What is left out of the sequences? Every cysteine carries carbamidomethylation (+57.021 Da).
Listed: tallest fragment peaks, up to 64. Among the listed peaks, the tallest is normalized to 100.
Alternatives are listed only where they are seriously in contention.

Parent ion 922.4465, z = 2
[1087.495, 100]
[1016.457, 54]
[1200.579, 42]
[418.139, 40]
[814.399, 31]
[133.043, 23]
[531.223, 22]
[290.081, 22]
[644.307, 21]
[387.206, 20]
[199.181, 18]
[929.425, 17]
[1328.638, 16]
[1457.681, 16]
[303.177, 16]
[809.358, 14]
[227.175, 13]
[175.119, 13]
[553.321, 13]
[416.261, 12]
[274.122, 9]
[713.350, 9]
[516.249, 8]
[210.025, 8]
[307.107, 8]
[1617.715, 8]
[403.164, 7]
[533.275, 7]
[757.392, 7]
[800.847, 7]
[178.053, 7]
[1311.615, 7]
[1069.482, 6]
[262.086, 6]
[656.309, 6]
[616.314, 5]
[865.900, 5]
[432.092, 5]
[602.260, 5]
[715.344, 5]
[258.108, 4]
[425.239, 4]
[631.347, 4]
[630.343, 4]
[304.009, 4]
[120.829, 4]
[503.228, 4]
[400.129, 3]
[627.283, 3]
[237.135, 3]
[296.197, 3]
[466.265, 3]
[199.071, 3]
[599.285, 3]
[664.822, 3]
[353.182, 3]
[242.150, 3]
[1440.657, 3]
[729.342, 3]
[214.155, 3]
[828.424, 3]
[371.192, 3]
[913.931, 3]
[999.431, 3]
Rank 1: ILCEQIASDTCHLQR - high
Elemental formula: C75H126N24O26S2
Precursor mass error: +3.7 ppm
Explained intensity: 88%
Cleavages seen: 14 of 14
From protein: NACHT, LRR and PYD domains-containing protein 2 (NLRP2, Q9NX02)
Protein positions: 718-732
Organism: Homo sapiens
Observed mass: 1842.878 Da
Order not shown by the fragments: none
Fragment annotation:
133.043	C(cam) immonium
175.119	y1
199.181	a2
214.155	int QI-CO
227.175	b2
242.150	int QI
258.108	int EQ
262.086	int TC
274.122	int LC
290.081	int CE
303.177	y2
353.182	int EQI-H2O
371.192	int EQI
387.206	b3
400.129	int CEQ-H2O
403.164	int LCE
416.261	y3
418.139	int CEQ
516.249	b4
531.223	int LCEQ
553.321	y4
616.314	a5
627.283	b5-NH3
644.307	b5
656.309	y11-NH3²⁺
664.822	y11²⁺
713.350	y5
729.342	y12²⁺
757.392	b6
800.847	y13-NH3²⁺
809.358	y13²⁺
814.399	y6
828.424	b7
865.900	y14²⁺
913.931	prec-NH3²⁺
929.425	y7
999.431	y8-NH3
1016.457	y8
1069.482	y9-H2O
1087.495	y9
1200.579	y10
1311.615	y11-NH3
1328.638	y11
1440.657	y12-NH3
1457.681	y12
1617.715	y13

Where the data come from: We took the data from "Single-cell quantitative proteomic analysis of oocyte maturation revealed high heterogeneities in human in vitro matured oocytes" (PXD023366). The biological material was derived from Homo sapiens. The sample: material: oocyte (single cell); time: metaphase II; treatment: in vitro maturation. The peptides result from digestion with trypsin. Instrument used: Q Exactive HF. Fragmentation used: HCD.